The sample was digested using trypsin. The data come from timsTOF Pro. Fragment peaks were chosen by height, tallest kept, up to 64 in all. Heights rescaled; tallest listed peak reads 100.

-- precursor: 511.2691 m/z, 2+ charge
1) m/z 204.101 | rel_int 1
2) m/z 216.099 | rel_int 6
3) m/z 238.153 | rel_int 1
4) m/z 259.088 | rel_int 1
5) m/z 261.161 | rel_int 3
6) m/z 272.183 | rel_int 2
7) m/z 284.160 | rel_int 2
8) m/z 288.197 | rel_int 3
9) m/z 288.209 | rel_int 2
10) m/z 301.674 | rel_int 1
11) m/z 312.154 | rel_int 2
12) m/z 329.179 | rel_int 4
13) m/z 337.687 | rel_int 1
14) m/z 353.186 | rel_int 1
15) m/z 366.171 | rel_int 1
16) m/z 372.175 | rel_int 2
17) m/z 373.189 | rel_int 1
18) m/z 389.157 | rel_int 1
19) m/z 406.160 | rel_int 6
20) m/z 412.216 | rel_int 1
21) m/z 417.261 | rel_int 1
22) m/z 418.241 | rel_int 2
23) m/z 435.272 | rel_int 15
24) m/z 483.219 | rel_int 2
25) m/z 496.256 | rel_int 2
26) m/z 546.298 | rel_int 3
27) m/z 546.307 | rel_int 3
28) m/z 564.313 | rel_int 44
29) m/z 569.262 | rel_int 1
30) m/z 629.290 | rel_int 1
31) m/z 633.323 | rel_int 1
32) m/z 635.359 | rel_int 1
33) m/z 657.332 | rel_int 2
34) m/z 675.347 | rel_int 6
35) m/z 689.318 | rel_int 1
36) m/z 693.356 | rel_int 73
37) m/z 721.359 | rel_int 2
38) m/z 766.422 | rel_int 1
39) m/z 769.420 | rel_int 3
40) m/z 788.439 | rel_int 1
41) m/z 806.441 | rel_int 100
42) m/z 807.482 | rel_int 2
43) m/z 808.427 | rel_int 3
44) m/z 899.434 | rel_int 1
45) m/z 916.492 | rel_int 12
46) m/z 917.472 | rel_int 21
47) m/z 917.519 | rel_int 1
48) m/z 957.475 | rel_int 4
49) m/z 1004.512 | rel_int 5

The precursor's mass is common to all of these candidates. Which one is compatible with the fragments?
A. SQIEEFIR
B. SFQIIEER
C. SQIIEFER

Option: A; peptide: SQIEEFIR.

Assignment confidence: secure
Annotation: {"216.099": "b_2", "261.161": "int(FI)", "312.154": "b_3-NH3", "329.179": "b_3", "372.175": "int(IEE)", "406.160": "int(EEF)", "417.261": "y_3-H2O", "418.241": "y_3-NH3", "435.272": "y_3", "546.307": "y_4-H2O", "564.313": "y_4", "569.262": "b_5-H2O", "675.347": "y_5-H2O", "693.356": "y_5", "806.441": "y_6", "916.492": "y_7-H2O", "917.472": "y_7-NH3"}